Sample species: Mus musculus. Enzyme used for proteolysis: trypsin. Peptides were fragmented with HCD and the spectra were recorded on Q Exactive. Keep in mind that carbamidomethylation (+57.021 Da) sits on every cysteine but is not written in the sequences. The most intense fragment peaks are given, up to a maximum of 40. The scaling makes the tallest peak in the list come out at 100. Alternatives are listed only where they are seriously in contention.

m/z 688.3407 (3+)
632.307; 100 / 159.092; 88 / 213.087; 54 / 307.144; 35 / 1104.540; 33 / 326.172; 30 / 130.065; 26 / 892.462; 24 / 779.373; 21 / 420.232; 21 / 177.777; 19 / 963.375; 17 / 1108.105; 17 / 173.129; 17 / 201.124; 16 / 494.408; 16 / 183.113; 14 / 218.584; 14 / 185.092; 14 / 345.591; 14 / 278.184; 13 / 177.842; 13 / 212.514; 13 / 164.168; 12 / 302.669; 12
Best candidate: VTTPSTWWPDLFPDICK, high
Modified residues: only the fixed ones
Chemical formula: C97H139N21O27S
Intensity explained: 72%
Bonds covered: 7 of 16
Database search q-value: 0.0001
Protein's organism: Mus musculus
Residues whose order the peaks leave open: V1-T2, T3-W8, P9-D10, P13-D14, C16-K17
Interpreted peaks:
- 632.307: y5
- 159.092: immonium W
- 213.087: PD internal
- 307.144: y2
- 1104.540: y9
- 326.172: PDL internal
- 892.462: y7
- 779.373: y6
- 420.232: y3
- 173.129: a2
- 201.124: b2
- 183.113: b2-H2O
- 185.092: PS internal